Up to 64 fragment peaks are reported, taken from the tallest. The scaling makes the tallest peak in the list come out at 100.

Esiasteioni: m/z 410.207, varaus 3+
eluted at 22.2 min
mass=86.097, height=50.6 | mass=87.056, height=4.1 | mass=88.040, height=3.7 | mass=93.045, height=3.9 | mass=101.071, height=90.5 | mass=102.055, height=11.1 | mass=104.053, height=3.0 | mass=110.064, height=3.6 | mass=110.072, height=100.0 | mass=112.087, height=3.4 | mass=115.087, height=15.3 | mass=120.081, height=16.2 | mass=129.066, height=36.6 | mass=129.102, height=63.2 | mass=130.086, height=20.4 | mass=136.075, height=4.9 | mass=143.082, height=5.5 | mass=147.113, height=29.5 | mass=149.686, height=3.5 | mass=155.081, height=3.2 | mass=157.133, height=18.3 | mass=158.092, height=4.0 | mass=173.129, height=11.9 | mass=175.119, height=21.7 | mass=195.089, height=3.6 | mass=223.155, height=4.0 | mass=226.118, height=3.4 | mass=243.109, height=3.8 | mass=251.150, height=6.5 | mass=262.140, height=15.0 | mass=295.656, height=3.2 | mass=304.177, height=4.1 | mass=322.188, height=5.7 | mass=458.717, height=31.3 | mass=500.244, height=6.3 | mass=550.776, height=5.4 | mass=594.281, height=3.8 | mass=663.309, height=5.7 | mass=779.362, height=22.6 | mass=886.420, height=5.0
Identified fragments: y1 at 147.113, y2 at 262.140, y5 at 594.281, y7 at 779.362, y8 2+ at 458.717, y10 2+ at 550.776, b2 at 129.066, y1-H2O at 129.102, y1-NH3 at 130.086, a2 at 101.071, int(AA-CO) at 115.087, int(AA) at 143.082, int(HG) at 195.089, int(LH-CO) at 223.155, int(GQG) at 243.109, int(LH) at 251.150, int(ALH) at 322.188, L/I immonium at 86.097, D immonium at 88.040, H immonium at 110.072, F immonium at 120.081
Rank 1: GAALHGQGQFDK - 99%
Modified residues: none | Calculated mass: 1227.5996 Da | Bonds covered: 6 of 11 | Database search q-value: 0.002 | Species: Phaeocystis antarctica | Observed mass: 1227.599 Da

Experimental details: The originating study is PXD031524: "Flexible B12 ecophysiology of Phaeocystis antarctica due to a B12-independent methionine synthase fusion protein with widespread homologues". This sample is of Phaeocystis antarctica origin. Proteins were cut into peptides with trypsin. Analysis was carried out on Q Exactive.